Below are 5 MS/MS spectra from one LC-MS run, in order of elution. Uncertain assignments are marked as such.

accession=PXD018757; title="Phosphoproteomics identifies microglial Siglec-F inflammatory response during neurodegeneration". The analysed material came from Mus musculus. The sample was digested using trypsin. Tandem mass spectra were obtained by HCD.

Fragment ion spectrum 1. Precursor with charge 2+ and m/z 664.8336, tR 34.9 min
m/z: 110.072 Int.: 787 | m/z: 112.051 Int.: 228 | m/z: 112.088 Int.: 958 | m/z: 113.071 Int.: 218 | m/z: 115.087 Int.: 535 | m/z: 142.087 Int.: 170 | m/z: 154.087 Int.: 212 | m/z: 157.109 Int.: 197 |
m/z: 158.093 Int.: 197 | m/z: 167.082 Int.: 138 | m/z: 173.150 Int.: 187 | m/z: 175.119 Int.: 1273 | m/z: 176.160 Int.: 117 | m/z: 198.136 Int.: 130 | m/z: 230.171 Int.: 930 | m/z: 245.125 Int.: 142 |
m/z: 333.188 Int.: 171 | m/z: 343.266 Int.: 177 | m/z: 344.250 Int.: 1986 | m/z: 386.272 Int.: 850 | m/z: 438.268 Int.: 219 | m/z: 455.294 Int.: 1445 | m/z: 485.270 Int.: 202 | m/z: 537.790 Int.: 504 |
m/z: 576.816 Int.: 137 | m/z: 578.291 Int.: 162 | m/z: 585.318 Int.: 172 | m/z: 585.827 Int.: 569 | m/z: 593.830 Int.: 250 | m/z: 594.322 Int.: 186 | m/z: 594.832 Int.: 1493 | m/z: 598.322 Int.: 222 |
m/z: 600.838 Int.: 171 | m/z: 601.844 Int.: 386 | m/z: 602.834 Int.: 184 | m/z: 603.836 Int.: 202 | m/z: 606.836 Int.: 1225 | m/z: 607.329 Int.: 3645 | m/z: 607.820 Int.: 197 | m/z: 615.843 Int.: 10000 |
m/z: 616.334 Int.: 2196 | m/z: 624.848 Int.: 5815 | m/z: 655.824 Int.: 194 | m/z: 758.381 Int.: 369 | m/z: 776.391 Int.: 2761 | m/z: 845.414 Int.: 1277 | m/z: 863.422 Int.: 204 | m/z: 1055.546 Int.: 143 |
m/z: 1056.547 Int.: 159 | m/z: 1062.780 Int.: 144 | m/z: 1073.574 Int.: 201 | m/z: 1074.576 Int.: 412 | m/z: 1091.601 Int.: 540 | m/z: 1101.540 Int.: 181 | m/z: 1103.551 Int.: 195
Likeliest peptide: [TMT6plex]-RS[Phospho]PTGSTASR (almost certain, 99%)
Labelled peaks:
immonium R-NH3: 112.088
y(1)-H2O: 157.109
y(1)-NH3: 158.093
y(1): 175.119
whole tag: 230.171
y(2)-NH3: 245.125
y(3): 333.188
b(1): 386.272
b(2)-H3PO4: 455.294
b(8)-H3PO4++: 485.270
y(6): 578.291
precursor-H3PO4++: 615.843
precursor-H2O++: 655.824
y(8)-H2O: 758.381
y(8): 776.391
y(9)-H3PO4: 845.414

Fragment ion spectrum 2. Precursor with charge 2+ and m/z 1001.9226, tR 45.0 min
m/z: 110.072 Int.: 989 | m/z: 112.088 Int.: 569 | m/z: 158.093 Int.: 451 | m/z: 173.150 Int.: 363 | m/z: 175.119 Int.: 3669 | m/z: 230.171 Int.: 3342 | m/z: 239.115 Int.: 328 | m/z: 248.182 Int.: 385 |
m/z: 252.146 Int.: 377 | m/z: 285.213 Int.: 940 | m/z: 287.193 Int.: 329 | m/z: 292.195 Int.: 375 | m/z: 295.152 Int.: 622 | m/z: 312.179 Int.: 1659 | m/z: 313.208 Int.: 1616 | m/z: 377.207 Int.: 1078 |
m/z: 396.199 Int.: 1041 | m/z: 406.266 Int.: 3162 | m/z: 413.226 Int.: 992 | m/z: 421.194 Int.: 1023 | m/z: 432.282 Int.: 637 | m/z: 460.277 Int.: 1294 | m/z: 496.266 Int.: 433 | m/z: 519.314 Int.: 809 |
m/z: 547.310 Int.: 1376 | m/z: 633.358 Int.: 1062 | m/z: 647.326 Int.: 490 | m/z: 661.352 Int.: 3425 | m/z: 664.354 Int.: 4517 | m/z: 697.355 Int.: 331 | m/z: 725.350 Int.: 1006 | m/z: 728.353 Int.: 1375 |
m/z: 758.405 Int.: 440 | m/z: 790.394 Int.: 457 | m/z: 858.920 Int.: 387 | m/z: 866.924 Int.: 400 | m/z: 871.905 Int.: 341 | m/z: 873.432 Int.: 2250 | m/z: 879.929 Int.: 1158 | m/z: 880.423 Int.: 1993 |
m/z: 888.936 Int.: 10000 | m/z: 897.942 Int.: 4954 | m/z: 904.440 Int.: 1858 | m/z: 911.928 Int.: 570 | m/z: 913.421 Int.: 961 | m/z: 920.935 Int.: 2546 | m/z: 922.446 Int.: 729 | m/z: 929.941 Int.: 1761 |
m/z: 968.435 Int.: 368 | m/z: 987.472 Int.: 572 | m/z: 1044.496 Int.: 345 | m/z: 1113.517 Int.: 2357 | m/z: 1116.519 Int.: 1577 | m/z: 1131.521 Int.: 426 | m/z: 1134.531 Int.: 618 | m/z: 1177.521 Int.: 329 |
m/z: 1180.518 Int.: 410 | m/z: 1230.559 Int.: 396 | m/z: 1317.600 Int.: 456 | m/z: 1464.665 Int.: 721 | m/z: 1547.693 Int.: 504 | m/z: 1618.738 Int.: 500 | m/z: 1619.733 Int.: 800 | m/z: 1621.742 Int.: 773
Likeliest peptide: [TMT6plex]-M[Oxidation]FSNPDNGS[Phospho]PAM[Oxidation]THR (almost certain, 99%)
Labelled peaks:
immonium H: 110.072
immonium R-NH3: 112.088
y(1)-NH3: 158.093
y(1): 175.119
whole tag: 230.171
y(2)-NH3: 295.152
y(2): 312.179
b(1): 377.207
y(3)-NH3: 396.199
y(3): 413.226
b(2)-CH4SO: 460.277
y(4)-CH4SO: 496.266
b(3)-CH4SO: 547.310
b(4)-CH4SO: 661.352
y(6)-CH4SO: 664.354
a(4): 697.355
b(4): 725.350
y(6): 728.353
b(5)-CH4SO: 758.405
b(6)-CH4SO: 873.432
y(9)-H3PO4: 968.435
b(7)-CH4SO: 987.472
b(8)-CH4SO: 1044.496
b(9)-H3PO4: 1177.521
y(11)-H3PO4: 1180.518

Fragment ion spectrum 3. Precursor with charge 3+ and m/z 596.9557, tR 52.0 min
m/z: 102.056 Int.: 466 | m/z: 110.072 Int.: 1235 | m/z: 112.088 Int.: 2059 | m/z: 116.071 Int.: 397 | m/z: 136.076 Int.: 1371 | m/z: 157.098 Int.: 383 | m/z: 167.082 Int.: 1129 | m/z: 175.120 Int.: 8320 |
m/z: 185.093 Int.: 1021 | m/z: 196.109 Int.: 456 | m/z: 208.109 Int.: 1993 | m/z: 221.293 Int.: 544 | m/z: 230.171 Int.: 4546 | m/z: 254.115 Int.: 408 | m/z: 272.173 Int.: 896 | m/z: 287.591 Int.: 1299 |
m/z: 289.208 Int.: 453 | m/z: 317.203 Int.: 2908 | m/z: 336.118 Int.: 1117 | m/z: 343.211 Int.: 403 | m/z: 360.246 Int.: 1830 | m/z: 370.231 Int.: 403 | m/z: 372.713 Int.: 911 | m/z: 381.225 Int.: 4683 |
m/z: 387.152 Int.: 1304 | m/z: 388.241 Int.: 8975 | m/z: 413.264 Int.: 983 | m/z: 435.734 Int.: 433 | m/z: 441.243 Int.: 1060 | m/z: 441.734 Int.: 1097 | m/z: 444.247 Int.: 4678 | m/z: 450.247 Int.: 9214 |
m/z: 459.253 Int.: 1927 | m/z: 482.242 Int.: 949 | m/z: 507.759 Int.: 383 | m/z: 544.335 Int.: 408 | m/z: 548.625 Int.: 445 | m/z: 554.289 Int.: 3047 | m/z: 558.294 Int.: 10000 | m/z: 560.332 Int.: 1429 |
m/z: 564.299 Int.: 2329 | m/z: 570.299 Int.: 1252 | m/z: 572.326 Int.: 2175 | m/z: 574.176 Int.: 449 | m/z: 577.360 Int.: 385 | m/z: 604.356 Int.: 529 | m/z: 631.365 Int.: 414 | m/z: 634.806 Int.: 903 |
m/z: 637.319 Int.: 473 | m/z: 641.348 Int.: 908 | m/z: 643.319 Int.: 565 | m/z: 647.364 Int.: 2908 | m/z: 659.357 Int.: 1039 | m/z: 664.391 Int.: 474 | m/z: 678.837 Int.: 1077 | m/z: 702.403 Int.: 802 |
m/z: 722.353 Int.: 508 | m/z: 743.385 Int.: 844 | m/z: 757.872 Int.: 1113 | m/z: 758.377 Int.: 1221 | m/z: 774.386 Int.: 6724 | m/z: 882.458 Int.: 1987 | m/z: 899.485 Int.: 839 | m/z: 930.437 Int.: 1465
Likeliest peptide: [TMT6plex]-SAPSSDSS[Phospho]PSFVRR (highly likely, 85%); [TMT6plex]-SAPSSDS[Phospho]SPSFVRR (less likely, 15%)
Localization is not certain.
Labelled peaks, assuming the first:
immonium R-NH3: 112.088
int(PS-CO): 157.098
int(PS-H2O): 167.082
y(1): 175.120
int(PS): 185.093
whole tag: 230.171
a(1): 289.208
b(1): 317.203
a(2): 360.246
b(2)-H2O: 370.231
y(6)-NH3++: 372.713
y(6)++: 381.225
int(PSSD): 387.152
b(2): 388.241
y(3)-NH3: 413.264
y(8)-H3PO4++: 459.253
a(4): 544.335
y(4)-NH3: 560.332
precursor-H3PO4+++: 564.299
b(4): 572.326
y(4): 577.360
a(5): 631.365
b(5)-H2O: 641.348
y(5)-NH3: 647.364
b(5): 659.357
y(5): 664.391
b(6): 774.386
b(8)-H3PO4: 930.437

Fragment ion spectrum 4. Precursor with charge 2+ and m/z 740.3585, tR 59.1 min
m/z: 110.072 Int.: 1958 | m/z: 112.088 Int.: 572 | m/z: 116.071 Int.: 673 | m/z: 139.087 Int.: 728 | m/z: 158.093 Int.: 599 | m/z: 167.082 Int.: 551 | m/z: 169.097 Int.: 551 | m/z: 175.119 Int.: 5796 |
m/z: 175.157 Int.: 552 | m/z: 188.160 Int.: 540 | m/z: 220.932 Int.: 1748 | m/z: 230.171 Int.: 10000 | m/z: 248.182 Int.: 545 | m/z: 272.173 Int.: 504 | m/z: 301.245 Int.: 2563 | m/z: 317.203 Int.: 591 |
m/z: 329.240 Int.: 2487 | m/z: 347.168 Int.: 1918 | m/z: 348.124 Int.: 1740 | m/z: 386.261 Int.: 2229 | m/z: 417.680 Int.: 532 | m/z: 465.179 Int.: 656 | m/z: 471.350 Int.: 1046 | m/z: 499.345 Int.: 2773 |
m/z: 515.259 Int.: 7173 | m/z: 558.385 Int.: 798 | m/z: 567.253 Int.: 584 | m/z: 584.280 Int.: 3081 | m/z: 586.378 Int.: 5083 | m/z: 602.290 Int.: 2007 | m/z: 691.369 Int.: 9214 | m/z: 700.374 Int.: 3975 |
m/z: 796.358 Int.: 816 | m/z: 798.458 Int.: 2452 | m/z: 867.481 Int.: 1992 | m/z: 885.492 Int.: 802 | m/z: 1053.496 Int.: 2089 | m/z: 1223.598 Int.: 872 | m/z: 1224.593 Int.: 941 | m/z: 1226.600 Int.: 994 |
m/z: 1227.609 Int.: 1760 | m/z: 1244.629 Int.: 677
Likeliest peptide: [TMT6plex]-VGLSPDS[Phospho]PAGDR (almost certain, 99%)
Labelled peaks:
immonium R-NH3: 112.088
y(1)-NH3: 158.093
int(PA): 169.097
y(1): 175.119
whole tag: 230.171
a(1): 301.245
b(1): 329.240
y(3): 347.168
b(2): 386.261
a(3): 471.350
b(3): 499.345
y(5): 515.259
a(4): 558.385
y(6)-H3PO4: 584.280
b(4): 586.378
precursor-H3PO4++: 691.369
y(8)-H3PO4: 796.358
b(6): 798.458
b(7)-H3PO4: 867.481
y(11)-H3PO4: 1053.496

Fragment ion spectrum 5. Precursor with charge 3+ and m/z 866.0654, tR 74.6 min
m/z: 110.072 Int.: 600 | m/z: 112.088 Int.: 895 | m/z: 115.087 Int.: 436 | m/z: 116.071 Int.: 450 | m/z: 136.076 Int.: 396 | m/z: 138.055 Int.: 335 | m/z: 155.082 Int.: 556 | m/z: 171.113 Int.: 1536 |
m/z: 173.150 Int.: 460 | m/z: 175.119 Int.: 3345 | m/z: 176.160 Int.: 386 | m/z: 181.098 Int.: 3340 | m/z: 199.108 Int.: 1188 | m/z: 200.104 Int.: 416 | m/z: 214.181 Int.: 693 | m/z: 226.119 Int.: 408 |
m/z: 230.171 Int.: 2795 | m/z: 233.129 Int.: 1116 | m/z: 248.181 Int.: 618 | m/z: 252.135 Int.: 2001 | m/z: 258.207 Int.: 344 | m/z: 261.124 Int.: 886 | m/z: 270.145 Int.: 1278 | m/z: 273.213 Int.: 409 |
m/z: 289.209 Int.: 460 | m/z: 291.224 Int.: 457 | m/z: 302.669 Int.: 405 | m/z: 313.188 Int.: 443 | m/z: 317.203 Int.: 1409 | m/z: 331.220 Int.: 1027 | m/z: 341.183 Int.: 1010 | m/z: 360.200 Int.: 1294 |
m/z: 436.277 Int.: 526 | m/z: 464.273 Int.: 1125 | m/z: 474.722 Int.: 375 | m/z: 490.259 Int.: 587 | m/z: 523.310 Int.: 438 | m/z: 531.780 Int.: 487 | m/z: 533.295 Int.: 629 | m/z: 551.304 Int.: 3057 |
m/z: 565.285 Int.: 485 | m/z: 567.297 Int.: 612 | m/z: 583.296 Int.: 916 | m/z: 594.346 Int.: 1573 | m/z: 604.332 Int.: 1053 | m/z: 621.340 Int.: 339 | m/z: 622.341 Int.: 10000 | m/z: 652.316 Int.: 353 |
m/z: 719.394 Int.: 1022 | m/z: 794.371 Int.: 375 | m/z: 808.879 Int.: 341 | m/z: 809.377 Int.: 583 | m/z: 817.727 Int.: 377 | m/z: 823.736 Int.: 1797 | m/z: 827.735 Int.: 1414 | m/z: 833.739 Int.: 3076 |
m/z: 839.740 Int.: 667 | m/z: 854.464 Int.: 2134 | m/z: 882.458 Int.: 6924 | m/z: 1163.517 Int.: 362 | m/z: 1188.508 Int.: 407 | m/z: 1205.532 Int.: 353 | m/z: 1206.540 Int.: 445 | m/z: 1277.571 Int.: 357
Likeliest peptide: [TMT6plex]-SFSAPYPT[Phospho]AAAGAETC[Carbamidomethyl]SSAERR (less likely, 30%); [TMT6plex]-SFSAPYPTAAAGAETC[Carbamidomethyl]SS[Phospho]AERR (less likely, 20%); [TMT6plex]-SFSAPYPTAAAGAETC[Carbamidomethyl]S[Phospho]SAERR (less likely, 20%); [TMT6plex]-SFSAPYPTAAAGAET[Phospho]C[Carbamidomethyl]SSAERR (less likely, 10%)
Localization is not certain.
Labelled peaks, assuming the first:
immonium R-NH3: 112.088
immonium Y: 136.076
y(1): 175.119
int(AAG): 200.104
whole tag: 230.171
int(PY-CO): 233.129
int(PY): 261.124
a(1): 289.209
b(1): 317.203
y(2): 331.220
a(2): 436.277
b(2): 464.273
y(8)-H2O++: 474.722
a(3): 523.310
b(3)-H2O: 533.295
b(3): 551.304
a(4): 594.346
b(4)-H2O: 604.332
b(4): 622.341
b(5): 719.394
y(16)-H3PO4++: 808.879
y(16)-H3PO4++ isotope: 809.377
a(6): 854.464
b(6): 882.458
y(11)-H2O: 1205.532
y(11)-H2O isotope: 1206.540